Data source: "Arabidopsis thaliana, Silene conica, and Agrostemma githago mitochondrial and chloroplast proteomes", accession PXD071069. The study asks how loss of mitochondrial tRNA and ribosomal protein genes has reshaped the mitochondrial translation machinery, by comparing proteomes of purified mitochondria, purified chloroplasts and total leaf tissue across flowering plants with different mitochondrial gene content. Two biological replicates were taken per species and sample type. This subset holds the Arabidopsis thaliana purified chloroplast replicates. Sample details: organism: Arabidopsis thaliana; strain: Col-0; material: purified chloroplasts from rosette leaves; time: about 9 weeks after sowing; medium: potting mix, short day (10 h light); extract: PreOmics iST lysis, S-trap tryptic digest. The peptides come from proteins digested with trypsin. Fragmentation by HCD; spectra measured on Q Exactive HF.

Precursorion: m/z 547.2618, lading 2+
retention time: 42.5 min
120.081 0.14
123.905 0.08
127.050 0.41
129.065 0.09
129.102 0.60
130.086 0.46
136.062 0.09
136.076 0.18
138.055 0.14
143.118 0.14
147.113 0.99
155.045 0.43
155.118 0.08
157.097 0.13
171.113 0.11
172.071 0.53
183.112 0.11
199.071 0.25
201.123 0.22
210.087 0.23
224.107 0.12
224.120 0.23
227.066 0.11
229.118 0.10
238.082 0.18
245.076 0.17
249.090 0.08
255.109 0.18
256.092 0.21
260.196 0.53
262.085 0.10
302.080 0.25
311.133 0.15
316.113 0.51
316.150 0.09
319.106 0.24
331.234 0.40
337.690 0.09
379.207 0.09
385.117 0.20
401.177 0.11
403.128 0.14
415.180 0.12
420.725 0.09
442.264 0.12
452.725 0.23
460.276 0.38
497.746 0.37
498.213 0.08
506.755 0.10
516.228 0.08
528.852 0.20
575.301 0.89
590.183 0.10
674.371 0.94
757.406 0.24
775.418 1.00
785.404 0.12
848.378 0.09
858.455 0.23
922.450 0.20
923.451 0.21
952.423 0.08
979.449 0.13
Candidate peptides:
1) GNM[Oxidation]TVDEALK | 99%
Mods: oxidation on M3; Chemical formula: C44H76N12O18S; Theoretical neutral mass: 1092.5121 Da; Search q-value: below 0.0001; Observed mass: 1092.509 Da; Order taken from the database: G1-N2
Peak assignments:
| m/z | ion |
|---|---|
| 129.102 | y1-H2O |
| 130.086 | y1-NH3 |
| 147.113 | y1 |
| 155.045 | b2-NH3 |
| 172.071 | b2 |
| 183.112 | TV-H2O internal |
| 201.123 | TV internal |
| 227.066 | DE-H2O internal |
| 245.076 | DE internal |
| 249.090 | M[Oxidation]T internal |
| 255.109 | b3-CH4SO |
| 260.196 | y2 |
| 262.085 | NM[Oxidation] internal |
| 302.080 | b3-NH3 |
| 316.113 | DEA internal |
| 316.150 | TVD internal |
| 319.106 | b3 |
| 331.234 | y3 |
| 337.690 | y6++ |
| 379.207 | y7-H2O++ |
| 403.128 | b4-NH3 |
| 415.180 | VDEA internal |
| 442.264 | y4-H2O |
| 452.725 | y8-H2O++ |
| 460.276 | y4 |
| 575.301 | y5 |
| 674.371 | y6 |
| 757.406 | y7-H2O |
| 775.418 | y7 |
| 858.455 | y8-CH4SO |
| 922.450 | y8 |
| 923.451 | y8 isotope |